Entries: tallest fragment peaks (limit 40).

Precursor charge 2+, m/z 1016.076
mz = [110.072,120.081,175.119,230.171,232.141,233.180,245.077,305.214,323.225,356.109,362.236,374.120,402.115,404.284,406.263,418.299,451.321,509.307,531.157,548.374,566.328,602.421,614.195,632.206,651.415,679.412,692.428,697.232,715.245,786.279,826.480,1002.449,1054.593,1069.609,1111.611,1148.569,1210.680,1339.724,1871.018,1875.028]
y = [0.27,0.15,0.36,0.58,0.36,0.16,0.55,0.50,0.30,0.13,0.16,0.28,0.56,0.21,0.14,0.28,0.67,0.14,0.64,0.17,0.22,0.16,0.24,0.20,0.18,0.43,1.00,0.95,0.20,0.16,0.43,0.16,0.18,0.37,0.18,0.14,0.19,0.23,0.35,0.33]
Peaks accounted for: 451.32: y1 +K[TMTpro], 692.43: y4 +PGS, 362.24: b1 +[TMTpro]-G, 509.31: b2 +F, 566.33: b3 +G, 679.41: b4 +I, 826.48: b5 +F, 1054.59: b7 +VE, 1111.61: b8 +G, 1210.68: b9 +V, 1339.72: b10 +E, 651.42: a4, 120.08: imm. F, 305.21: tag ion
Best candidate: [TMTpro]-GFGIFVEGVEPGSK[TMTpro]
Chance of being right: 0.99
Modifications: a TMTpro tag on the N-terminus and a TMTpro tag on K14
Calculated monoisotopic mass: 2030.1334 Da
Intensity explained: 36%

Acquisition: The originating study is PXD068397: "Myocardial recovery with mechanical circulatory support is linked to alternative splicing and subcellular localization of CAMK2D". Source species: Homo sapiens. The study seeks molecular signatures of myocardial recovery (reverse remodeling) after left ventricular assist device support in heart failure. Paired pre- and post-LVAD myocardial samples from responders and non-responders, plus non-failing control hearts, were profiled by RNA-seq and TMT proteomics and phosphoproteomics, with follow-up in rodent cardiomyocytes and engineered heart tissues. The proteins had been digested by trypsin. Spectra from Q Exactive HF-X. Processing: isotope clusters collapsed and converted to charge 1; other peaks left as measured.